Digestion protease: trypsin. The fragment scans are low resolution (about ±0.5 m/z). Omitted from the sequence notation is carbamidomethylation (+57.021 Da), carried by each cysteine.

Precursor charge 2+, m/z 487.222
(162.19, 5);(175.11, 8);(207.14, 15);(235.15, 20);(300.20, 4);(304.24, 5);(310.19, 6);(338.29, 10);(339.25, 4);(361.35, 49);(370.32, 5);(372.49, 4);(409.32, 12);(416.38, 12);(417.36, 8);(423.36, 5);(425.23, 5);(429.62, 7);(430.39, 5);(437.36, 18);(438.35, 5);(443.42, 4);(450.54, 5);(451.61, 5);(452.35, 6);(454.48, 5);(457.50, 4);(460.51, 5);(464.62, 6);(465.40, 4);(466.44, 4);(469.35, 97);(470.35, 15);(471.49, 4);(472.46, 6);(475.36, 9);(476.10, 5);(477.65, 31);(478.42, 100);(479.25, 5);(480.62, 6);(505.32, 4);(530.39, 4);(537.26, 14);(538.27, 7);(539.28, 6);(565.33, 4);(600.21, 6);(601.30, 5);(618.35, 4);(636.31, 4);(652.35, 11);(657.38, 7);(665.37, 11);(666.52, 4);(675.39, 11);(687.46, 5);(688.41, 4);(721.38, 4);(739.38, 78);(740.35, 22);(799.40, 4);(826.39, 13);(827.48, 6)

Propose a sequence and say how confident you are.
FSSDQAYR
Reliability: almost certain, 99%

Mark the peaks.
p-18^2+	478.42
y6	739.38
y6-18^2+	361.35
y6 13C	740.35
b2	235.15
a2	207.14
y4	537.26
y7	826.39
y3	409.32
y5	652.35
y2	338.29
y1	175.11
y7 13C	827.48
b3-18	304.24
b5	565.33
b6	636.31
y6-18	721.38
b6-18	618.35
b7	799.40

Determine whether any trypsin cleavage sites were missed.
There are none.

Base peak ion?
At m/z 478.42 the ion is p-18^2+, which denotes the whole peptide after loss of water.